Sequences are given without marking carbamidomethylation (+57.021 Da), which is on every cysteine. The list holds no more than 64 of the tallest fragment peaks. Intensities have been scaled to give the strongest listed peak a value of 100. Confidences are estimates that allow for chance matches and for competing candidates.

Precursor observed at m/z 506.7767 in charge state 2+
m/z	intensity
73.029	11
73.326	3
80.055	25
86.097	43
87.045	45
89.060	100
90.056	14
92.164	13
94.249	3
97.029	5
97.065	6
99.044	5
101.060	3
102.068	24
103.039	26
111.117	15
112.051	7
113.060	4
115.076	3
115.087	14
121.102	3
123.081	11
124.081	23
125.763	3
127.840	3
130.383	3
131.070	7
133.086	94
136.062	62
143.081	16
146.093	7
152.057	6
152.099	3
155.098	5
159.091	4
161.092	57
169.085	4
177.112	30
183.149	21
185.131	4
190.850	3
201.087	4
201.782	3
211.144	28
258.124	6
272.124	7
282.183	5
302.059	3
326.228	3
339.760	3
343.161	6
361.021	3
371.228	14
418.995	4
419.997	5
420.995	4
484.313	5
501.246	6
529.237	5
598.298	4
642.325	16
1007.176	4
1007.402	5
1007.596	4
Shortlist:
1. AAEAWLPIAA, 99%
Theoretical neutral mass: 1011.5389 Da
Precursor error: -0.1 ppm
Intensity explained: 24%
Bond coverage: 7 of 9
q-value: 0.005
Precursor neutral mass: 1011.539 Da
Residues the ladder does not order: P7-I8
What each peak is: 86.097 (imm L/I); 90.056 (y1); 115.087 (a2); 143.081 (b2); 159.091 (imm W); 161.092 (y2); 272.124 (b3); 282.183 (int PIA); 343.161 (b4); 371.228 (y4); 484.313 (y5); 501.246 (a5); 529.237 (b5); 642.325 (b6)

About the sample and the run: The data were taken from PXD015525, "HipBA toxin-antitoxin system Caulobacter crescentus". The material is from Caulobacter vibrioides NA1000. Experimental condition: strain: NA1000; material: cells; genotype: wild type; time: exponential phase; medium: PYE; extract: SCX fraction, IMAC phosphopeptide enrichment. Protease for the digest: trypsin. For these measurements the instrument was Q Exactive and fragmentation was done by HCD.